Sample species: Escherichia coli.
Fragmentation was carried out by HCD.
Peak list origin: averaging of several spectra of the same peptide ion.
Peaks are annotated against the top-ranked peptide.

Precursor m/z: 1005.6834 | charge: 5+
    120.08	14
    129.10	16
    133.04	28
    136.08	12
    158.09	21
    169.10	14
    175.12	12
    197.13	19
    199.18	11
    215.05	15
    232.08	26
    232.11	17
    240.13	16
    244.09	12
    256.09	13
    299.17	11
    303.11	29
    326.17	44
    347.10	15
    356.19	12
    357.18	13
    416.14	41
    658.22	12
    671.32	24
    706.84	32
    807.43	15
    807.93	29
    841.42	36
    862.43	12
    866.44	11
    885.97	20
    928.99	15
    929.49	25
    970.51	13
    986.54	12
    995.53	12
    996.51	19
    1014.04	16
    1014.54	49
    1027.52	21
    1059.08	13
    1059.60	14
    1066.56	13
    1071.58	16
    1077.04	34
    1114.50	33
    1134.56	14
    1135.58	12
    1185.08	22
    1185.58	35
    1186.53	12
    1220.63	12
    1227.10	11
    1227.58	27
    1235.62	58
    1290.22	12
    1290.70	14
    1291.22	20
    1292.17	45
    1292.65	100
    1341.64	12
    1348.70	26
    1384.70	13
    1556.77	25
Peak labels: 175.12 is y1, 986.54 is y8, 866.44 is y14^2, 1027.52 is y17^2, 1077.04 is y18^2, 1134.56 is y19^2, 1185.08 is y20^2, 1235.62 is y21^2, 1292.17 is y22^2, 1348.70 is y23^2, 1556.77 is y27^2, 232.08 is b2, 347.10 is b3, 1114.50 is b10, 1227.58 is b11, 1341.64 is b12, 671.32 is b12^2, 706.84 is b13^2, 158.09 is y1-NH3, 1227.10 is y21-NH3^2, 299.17 is INA internal, 303.11 is AAC[+57.0215] internal, 326.17 is DPL internal, 356.19 is NAVA internal, 133.04 is imm. C(cam), 136.08 is imm. Y, 1185.58 is y20^2+i, 1292.65 is y22^2+i
Call: AC[+57.0215]DPLSHYGLINAVAAC[+57.0215]VDDN[+0.9840]AIITTDVGQHQMWTAQAYPLNRPR
Confidence: 90%
Mods: carbamidomethylation on C2, carbamidomethylation on C17 and deamidation on N21
Molecular formula: C217H335N63O69S3
Organism: Escherichia coli